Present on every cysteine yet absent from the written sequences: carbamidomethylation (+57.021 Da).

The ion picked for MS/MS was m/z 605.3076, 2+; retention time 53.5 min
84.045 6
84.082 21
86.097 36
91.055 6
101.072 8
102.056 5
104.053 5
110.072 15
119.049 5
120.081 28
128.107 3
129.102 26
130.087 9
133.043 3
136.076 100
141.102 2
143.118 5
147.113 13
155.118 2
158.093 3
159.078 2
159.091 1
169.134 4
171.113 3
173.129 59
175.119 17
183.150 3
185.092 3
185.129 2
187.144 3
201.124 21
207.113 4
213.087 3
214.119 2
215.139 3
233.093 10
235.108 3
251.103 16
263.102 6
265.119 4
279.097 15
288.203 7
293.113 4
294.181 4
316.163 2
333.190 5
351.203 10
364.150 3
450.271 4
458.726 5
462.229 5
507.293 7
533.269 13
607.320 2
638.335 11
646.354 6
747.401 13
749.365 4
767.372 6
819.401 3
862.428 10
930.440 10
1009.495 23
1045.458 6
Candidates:
- TVFDTLAETGR | 0.99
Modifications: none | Theoretical neutral mass: 1208.6037 Da | Intensity explained: 39% | Source protein: Phosphoenolpyruvate carboxylase (ppc, Q1D3N4) | Residues: 669-679 | Precursor neutral mass: 1208.601 Da
Assigned peaks:
- 84.05: imm(E-H2O)
- 86.10: imm(L/I)
- 102.06: imm(E)
- 120.08: imm(F)
- 158.09: y1-NH3
- 173.13: a2
- 175.12: y1
- 201.12: b2
- 316.16: y3-NH3
- 333.19: y3
- 364.15: int(FDT)
- 462.23: y4
- 533.27: y5
- 646.35: y6
- 747.40: y7
- 862.43: y8
- 1009.50: y9
Apparently also in the isolation window: YDYEMGVGFK (2+), giving y1 147.11, b2 279.10, y2 294.18, y3 351.20, y4 450.27, y5 507.29, y6 638.34, y7 767.37, y8 930.44

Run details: organism=Myxococcus xanthus DK 1622. The digesting enzyme was trypsin. Acquired on Q Exactive.